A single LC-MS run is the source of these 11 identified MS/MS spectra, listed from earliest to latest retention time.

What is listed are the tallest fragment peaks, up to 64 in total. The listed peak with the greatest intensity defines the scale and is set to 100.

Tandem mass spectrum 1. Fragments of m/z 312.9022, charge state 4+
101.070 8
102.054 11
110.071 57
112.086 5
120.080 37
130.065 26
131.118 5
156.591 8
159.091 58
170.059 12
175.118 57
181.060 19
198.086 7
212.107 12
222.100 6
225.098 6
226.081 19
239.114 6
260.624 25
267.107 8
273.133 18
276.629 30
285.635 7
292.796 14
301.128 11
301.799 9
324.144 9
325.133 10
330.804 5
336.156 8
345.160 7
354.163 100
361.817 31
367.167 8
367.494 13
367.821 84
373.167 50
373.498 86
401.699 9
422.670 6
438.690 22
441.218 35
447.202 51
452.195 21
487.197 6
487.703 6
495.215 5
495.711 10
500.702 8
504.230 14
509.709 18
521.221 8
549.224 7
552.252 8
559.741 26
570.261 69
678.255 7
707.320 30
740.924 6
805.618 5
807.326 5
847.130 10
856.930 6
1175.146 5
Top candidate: IQNWHEEHR
Conf.: 99%
Calculated mass: 1247.5796 Da
Mass error: +0.1 ppm
Matched intensity: 52%
Organism: Homo sapiens
Identified fragments:
175.118  y1 +R
156.591  y2^2 +H
441.218  y3 +E
570.261  y4 +E
285.635  y4^2
707.320  y5 +H
354.163  y5^2
447.202  y6^2 +W
212.107  y3-H2O^2
552.252  y4-H2O
276.629  y4-H2O^2
345.160  y5-H2O^2
438.690  y6-NH3^2
495.215  y7-H2O^2
495.711  y7-NH3^2
559.741  y8-NH3^2
239.114  int. HE-CO
267.107  int. HE
273.133  int. NW-CO
301.128  int. NW
324.144  int. WH
101.070  Imm-Q
102.054  Imm-E
110.071  Imm-H
112.086  Imm-R-NH3
159.091  Imm-W

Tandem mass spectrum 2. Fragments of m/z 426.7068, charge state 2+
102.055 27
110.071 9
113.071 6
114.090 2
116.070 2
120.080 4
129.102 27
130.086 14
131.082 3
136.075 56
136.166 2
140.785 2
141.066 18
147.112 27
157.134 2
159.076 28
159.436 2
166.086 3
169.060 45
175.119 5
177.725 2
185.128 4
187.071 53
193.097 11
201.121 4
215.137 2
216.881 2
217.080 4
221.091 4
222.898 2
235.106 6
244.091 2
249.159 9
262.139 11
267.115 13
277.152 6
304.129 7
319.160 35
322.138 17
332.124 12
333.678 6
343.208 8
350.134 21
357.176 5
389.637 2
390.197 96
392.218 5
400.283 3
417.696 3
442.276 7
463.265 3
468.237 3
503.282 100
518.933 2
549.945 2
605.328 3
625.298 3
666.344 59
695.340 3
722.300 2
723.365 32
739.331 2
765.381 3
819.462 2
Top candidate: (+42.01)-SGYLAGDK
Conf.: 99%
Calculated mass: 851.4025 Da
Mass error: -4.0 ppm
Matched intensity: 82%
Organism: Homo sapiens
Identified fragments:
147.112  y1 +K
262.139  y2 +D
319.160  y3 +G
390.197  y4 +A
503.282  y5 +L
666.344  y6 +Y
333.678  y6^2
723.365  y7 +G
187.071  b2 +(+42.01)-SG
350.134  b3 +Y
129.102  y1-H2O
130.086  y1-NH3
169.060  b2-H2O
332.124  b3-H2O
102.055  a1
159.076  a2
322.138  a3
157.134  int. LA-CO
185.128  int. LA
193.097  int. GY-CO
221.091  int. GY
244.091  int. AGD
249.159  int. YL-CO
277.152  int. YL
357.176  int. LAGD
136.075  Imm-Y

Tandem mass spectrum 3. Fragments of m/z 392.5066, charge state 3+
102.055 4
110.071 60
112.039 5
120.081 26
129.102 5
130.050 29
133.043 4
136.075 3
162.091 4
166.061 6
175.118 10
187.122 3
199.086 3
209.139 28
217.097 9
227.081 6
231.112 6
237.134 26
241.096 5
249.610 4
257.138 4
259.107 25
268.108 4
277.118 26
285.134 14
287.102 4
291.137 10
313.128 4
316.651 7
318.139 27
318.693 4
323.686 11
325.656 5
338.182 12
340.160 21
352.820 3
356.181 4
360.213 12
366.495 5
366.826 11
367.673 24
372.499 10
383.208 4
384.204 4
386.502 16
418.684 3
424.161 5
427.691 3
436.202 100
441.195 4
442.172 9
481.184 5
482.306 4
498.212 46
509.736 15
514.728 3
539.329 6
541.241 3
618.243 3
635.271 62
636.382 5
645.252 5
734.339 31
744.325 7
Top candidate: (+42.01)-DFHVHC(+57.02)YR
Conf.: 99%
Calculated mass: 1174.4978 Da
Mass error: +0.1 ppm
Matched intensity: 76%
Organism: Homo sapiens
Identified fragments:
175.118  y1 +R
338.182  y2 +Y
498.212  y3 +C(+57.02)
249.610  y3^2
635.271  y4 +H
318.139  y4^2
734.339  y5 +V
367.673  y5^2
436.202  y6^2 +H
291.137  y6^3
509.736  y7^2 +F
340.160  y7^3
442.172  b3 +(+42.01)-DFH
541.241  b4 +V
481.184  y3-NH3
241.096  y3-NH3^2
618.243  y4-NH3
427.691  y6-NH3^2
287.102  b2-H2O
424.161  b3-H2O
130.050  a1
277.118  a2
386.502  parent-H2O^3
209.139  int. HV-CO
237.134  int. HV
257.138  int. FH-CO
285.134  int. FH
384.204  int. FHV
110.071  Imm-H
120.081  Imm-F
133.043  Imm-C(cam)
136.075  Imm-Y

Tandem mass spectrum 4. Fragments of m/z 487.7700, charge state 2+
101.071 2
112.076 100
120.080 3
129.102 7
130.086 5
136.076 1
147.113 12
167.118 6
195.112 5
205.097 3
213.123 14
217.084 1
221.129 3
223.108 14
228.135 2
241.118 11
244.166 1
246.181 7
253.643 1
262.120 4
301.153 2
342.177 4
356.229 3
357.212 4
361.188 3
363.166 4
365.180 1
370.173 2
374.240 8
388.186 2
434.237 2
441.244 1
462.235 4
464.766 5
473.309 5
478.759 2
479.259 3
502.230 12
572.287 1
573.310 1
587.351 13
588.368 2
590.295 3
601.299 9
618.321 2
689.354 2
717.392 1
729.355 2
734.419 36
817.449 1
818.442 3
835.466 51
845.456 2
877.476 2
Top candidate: (+42.01)-PTFNVQVK
Conf.: 99%
Calculated mass: 973.5233 Da
Mass error: +2.2 ppm
Matched intensity: 89%
Organism: Homo sapiens
Identified fragments:
147.113  y1 +K
246.181  y2 +V
374.240  y3 +Q
473.309  y4 +V
587.351  y5 +N
734.419  y6 +F
835.466  y7 +T
241.118  b2 +(+42.01)-PT
388.186  b3 +F
502.230  b4 +N
601.299  b5 +V
729.355  b6 +Q
129.102  y1-H2O
130.086  y1-NH3
356.229  y3-H2O
357.212  y3-NH3
717.392  y6-NH3
817.449  y7-H2O
818.442  y7-NH3
223.108  b2-H2O
370.173  b3-H2O
112.076  a1
213.123  a2
478.759  parent-H2O^2
479.259  parent-NH3^2
228.135  int. VQ
262.120  int. FN
342.177  int. NVQ
361.188  int. FNV
363.166  int. TFN
441.244  int. NVQV
462.235  int. TFNV
101.071  Imm-Q
120.080  Imm-F

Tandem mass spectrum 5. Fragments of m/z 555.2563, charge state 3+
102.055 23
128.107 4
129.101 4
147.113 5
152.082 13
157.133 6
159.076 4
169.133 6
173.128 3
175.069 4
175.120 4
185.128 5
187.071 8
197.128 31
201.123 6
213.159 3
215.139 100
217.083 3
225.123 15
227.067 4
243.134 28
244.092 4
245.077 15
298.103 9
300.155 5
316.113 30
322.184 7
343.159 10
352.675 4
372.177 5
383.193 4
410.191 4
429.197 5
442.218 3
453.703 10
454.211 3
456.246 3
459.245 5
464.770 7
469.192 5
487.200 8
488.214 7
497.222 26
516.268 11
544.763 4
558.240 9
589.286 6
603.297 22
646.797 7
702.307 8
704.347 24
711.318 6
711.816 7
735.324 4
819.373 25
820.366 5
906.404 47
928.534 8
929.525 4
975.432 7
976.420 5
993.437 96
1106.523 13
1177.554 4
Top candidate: (+42.01)-SLEDALSSDTSGHFR
Conf.: 99%
Calculated mass: 1662.7485 Da
Mass error: -0.9 ppm
Matched intensity: 85%
Organism: Homo sapiens
Identified fragments:
175.120  y1 +R
322.184  y2 +F
459.245  y3 +H
516.268  y4 +G
603.297  y5 +S
704.347  y6 +T
352.675  y6^2
819.373  y7 +D
410.191  y7^2
906.404  y8 +S
453.703  y8^2
993.437  y9 +S
497.222  y9^2
1106.523  y10 +L
1177.554  y11 +A
589.286  y11^2
646.797  y12^2 +D
711.318  y13^2 +E
243.134  b2 +(+42.01)-SL
372.177  b3 +E
487.200  b4 +D
558.240  b5 +A
442.218  y3-NH3
975.432  y9-H2O
976.420  y9-NH3
488.214  y9-H2O^2
544.763  y10-H2O^2
702.307  y13-H2O^2
225.123  b2-H2O
469.192  b4-H2O
102.055  a1
215.139  a2
157.133  int. AL-CO
159.076  int. DA-CO
173.128  int. LS-CO
175.069  int. SS
185.128  int. AL
187.071  int. DA
201.123  int. LS
217.083  int. DT
227.067  int. ED-H2O
245.077  int. ED
298.103  int. EDA-H2O
300.155  int. DAL
316.113  int. EDA
429.197  int. LEDA
711.816  y13^2 M+1

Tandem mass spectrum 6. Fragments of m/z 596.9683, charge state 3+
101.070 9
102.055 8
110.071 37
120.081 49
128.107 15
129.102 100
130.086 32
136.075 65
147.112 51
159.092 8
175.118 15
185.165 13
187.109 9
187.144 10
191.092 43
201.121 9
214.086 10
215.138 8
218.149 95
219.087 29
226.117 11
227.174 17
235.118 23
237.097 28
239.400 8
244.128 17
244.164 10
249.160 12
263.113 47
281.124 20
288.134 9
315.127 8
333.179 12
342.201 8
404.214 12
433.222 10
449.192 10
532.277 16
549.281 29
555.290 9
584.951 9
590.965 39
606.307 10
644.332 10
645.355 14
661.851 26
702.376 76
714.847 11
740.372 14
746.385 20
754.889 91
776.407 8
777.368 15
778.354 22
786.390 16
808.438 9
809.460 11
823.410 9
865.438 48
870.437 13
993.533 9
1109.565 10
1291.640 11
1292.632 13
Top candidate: (+42.01)-THWTLDKYGIQADAK
Conf.: 99%
Calculated mass: 1787.8842 Da
Mass error: -0.7 ppm
Matched intensity: 67%
Organism: Homo sapiens
Identified fragments:
147.112  y1 +K
218.149  y2 +A
333.179  y3 +D
404.214  y4 +A
532.277  y5 +Q
645.355  y6 +I
702.376  y7 +G
865.438  y8 +Y
433.222  y8^2
993.533  y9 +K
661.851  y12^2 +TLD
754.889  y13^2 +W
823.410  y14^2 +H
549.281  y14^3
281.124  b2 +(+42.01)-TH
129.102  y1-H2O
130.086  y1-NH3
201.121  y2-NH3
263.113  b2-H2O
449.192  b3-H2O
778.354  b6-H2O
777.368  b13-H2O^2
590.965  parent-H2O^3
187.144  int. TL-CO
215.138  int. TL
244.128  int. DK
288.134  int. WT
315.127  int. QAD
101.070  Imm-Q
110.071  Imm-H
136.075  Imm-Y
159.092  Imm-W

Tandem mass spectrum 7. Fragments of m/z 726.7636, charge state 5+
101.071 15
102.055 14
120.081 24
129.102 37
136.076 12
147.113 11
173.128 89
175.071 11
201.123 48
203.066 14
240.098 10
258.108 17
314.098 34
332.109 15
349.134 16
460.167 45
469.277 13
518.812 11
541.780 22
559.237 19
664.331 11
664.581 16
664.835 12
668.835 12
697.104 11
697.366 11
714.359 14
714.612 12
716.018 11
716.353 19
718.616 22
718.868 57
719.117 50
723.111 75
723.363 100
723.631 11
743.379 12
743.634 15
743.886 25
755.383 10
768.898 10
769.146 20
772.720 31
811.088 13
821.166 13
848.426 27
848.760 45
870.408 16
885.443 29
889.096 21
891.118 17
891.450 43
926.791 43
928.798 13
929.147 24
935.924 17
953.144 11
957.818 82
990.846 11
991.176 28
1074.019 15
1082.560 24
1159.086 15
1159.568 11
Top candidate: DSEQVTVSLQNLGIHAGAYHANLEPEDKTTVHR
Conf.: 90%
Calculated mass: 3628.7870 Da
Mass error: -1.5 ppm
Matched intensity: 43%
Organism: Homo sapiens
Identified fragments:
1082.560  y9
541.780  y9^2
755.383  y13^2
716.018  y19^3
772.720  y21^3 +GI
848.426  y23^3 +NL
891.118  y24^3 +Q
928.798  y25^3 +L
957.818  y26^3 +S
990.846  y27^3 +V
203.066  b2 +DS
332.109  b3 +E
460.167  b4 +Q
559.237  b5 +V
314.098  b3-H2O
175.071  a2
723.363  parent-NH3^5
469.277  int. LQNL
101.071  Imm-Q
102.055  Imm-E
136.076  Imm-Y
716.353  y19^3 M+1
848.760  y23^3 M+1
891.450  y24^3 M+1
991.176  y27^3 M+1

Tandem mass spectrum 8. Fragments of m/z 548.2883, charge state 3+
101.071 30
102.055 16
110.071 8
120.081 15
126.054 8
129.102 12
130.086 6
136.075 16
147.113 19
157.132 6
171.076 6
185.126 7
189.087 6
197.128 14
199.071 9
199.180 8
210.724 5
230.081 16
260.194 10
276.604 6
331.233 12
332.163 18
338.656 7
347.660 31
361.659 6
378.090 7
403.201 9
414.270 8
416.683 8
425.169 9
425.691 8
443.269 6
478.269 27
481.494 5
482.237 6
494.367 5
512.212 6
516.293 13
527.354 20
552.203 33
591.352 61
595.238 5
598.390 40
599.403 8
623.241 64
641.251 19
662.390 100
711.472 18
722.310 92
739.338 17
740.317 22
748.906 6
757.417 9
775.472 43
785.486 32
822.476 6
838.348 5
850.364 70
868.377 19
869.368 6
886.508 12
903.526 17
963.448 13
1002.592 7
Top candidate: ESDTHAVQIALM(+15.99)ALK
Conf.: 99%
Calculated mass: 1641.8396 Da
Mass error: +2.1 ppm
Matched intensity: 75%
Organism: Homo sapiens
Identified fragments:
147.113  y1 +K
260.194  y2 +L
331.233  y3 +A
478.269  y4 +M(+15.99)
591.352  y5 +L
662.390  y6 +A
775.472  y7 +I
903.526  y8 +Q
1002.592  y9 +V
641.251  b6
740.317  b7 +V
868.377  b8 +Q
129.102  y1-H2O
130.086  y1-NH3
414.270  y4-CH4SO
527.354  y5-CH4SO
598.390  y6-CH4SO
711.472  y7-CH4SO
886.508  y8-NH3
199.071  b2-H2O
552.203  b5-H2O
276.604  b5-H2O^2
623.241  b6-H2O
722.310  b7-H2O
361.659  b7-H2O^2
850.364  b8-H2O
425.691  b8-H2O^2
963.448  b9-H2O
102.055  a1
189.087  a2
157.132  int. IA-CO
185.126  int. IA
332.163  int. ALM(+15.99)
403.201  int. ALM(+15.99)A
101.071  Imm-Q
110.071  Imm-H

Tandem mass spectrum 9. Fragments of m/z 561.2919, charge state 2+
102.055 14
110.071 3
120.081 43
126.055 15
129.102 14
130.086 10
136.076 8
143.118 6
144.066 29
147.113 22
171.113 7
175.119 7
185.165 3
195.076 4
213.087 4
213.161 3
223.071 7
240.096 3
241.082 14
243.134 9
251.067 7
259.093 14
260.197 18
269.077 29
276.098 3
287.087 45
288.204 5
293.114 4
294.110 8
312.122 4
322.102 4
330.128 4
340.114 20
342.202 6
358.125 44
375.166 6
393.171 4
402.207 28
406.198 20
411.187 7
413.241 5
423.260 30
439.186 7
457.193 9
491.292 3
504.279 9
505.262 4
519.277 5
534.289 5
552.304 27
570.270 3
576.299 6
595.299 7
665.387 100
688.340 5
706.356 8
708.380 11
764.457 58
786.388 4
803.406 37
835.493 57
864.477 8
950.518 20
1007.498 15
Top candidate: (+42.01)-EDAVLEYLK
Conf.: 99%
Calculated mass: 1120.5652 Da
Mass error: +3.6 ppm
Matched intensity: 68%
Organism: Homo sapiens
Identified fragments:
147.113  y1 +K
260.197  y2 +L
423.260  y3 +Y
552.304  y4 +E
665.387  y5 +L
764.457  y6 +V
835.493  y7 +A
950.518  y8 +D
287.087  b2 +(+42.01)-ED
358.125  b3 +A
457.193  b4 +V
129.102  y1-H2O
130.086  y1-NH3
534.289  y4-H2O
269.077  b2-H2O
340.114  b3-H2O
439.186  b4-H2O
144.066  a1
259.093  a2
330.128  a3
143.118  int. AV-CO
171.113  int. AV
185.165  int. VL-CO
213.161  int. VL
243.134  int. LE
293.114  int. EY
342.202  int. VLE
406.198  int. LEY
413.241  int. AVLE
102.055  Imm-E
136.076  Imm-Y

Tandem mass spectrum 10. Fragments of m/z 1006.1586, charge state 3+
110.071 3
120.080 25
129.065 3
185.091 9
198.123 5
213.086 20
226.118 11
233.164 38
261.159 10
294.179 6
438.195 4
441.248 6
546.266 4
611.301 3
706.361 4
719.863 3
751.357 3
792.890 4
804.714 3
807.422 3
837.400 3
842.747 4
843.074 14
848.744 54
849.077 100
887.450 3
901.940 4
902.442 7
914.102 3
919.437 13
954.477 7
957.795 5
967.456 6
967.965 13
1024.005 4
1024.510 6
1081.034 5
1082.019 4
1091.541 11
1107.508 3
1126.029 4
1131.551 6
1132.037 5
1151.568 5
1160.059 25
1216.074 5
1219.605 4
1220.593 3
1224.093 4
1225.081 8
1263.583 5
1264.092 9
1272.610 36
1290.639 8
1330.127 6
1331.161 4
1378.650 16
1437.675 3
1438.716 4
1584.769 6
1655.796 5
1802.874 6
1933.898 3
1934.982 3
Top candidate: FIPDPQGTNLMFAFFAQHFTHQFFK
Conf.: 99%
Calculated mass: 3015.4530 Da
Mass error: +0.3 ppm
Matched intensity: 59%
Organism: Homo sapiens
Identified fragments:
294.179  y2 +FK
441.248  y3 +F
706.361  y5 +HQ
807.422  y6 +T
954.477  y7 +F
1091.541  y8 +H
546.266  y8^2
1219.605  y9 +Q
1290.639  y10 +A
1584.769  y12 +FF
792.890  y12^2
1655.796  y13 +A
1802.874  y14 +F
901.940  y14^2
1933.898  y15 +M
967.456  y15^2
1024.005  y16^2 +L
1081.034  y17^2 +N
1131.551  y18^2 +T
1160.059  y19^2 +G
1224.093  y20^2 +Q
1272.610  y21^2 +P
1330.127  y22^2 +D
1378.650  y23^2 +P
919.437  y23^3
261.159  b2 +FI
1264.092  y21-NH3^2
1216.074  b21-NH3^2
233.164  a2
185.091  int. PD-CO
198.123  int. PQ-CO
213.086  int. PD
226.118  int. PQ
438.195  int. PDPQ
110.071  Imm-H
120.080  Imm-F
902.442  y14^2 M+1
967.965  y15^2 M+1
1024.510  y16^2 M+1

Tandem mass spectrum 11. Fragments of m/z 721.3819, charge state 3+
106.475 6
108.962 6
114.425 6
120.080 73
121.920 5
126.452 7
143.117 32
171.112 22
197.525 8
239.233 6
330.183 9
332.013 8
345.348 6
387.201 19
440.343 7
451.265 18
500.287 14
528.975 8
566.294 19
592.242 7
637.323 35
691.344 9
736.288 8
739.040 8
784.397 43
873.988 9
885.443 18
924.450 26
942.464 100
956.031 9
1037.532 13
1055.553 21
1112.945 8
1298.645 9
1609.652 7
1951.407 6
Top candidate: AVFSILNTGGFLGTFADYIR
Conf.: 90%
Calculated mass: 2161.1208 Da
Mass error: +1.4 ppm
Matched intensity: 75%
Organism: Homo sapiens
Identified fragments:
451.265  y3 +YIR
566.294  y4 +D
637.323  y5 +A
784.397  y6 +F
885.443  y7 +T
942.464  y8 +G
1055.553  y9 +L
171.112  b2 +AV
924.450  y8-H2O
1037.532  y9-H2O
1298.645  y12-H2O
387.201  b4-H2O
500.287  b5-H2O
143.117  a2
120.080  Imm-F

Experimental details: The sample originates from Homo sapiens. Digestion protease: trypsin. The technique used to fragment the peptides was HCD.